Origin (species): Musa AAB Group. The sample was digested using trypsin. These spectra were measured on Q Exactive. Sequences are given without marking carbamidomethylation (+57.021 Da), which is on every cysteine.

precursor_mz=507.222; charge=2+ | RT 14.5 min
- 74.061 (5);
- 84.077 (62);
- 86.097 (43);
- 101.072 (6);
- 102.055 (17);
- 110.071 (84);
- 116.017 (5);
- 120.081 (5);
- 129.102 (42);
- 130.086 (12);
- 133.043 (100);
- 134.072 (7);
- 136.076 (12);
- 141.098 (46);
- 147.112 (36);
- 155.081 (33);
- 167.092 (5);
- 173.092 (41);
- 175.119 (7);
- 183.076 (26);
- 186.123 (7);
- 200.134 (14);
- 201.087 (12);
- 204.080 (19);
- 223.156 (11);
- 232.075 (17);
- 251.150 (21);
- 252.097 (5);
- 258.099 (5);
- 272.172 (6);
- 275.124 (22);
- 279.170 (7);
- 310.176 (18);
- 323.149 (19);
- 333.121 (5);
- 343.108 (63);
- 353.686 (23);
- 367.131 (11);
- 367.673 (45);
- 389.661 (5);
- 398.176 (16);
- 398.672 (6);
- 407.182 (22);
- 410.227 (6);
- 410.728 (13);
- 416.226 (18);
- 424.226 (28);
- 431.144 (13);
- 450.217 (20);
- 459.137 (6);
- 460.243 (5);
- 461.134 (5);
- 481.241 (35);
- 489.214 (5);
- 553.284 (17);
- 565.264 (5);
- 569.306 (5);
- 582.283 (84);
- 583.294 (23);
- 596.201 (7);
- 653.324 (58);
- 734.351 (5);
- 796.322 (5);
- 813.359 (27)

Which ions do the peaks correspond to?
[(74.061, "immonium T"), (102.055, "a1+"), (129.102, "y1-H2O+"), (130.086, "y1-NH3+"), (133.043, "immonium C(cam)"), (136.076, "immonium Y"), (147.112, "y1+"), (173.092, "a2+"), (183.076, "b2-H2O+"), (201.087, "b2+"), (310.176, "y2+"), (333.121, "a3+"), (343.108, "b3-H2O+"), (398.176, "y7-H2O++"), (398.672, "y7-NH3++"), (407.182, "y7++"), (481.241, "y4+"), (565.264, "y5-NH3+"), (582.283, "y5+"), (653.324, "y6+"), (796.322, "y7-NH3+"), (813.359, "y7+")]

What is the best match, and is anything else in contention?
  EACATGNYK (99%)

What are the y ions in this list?
y1, y2, y4, y5, y6 and y7.

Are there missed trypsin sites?
It has none.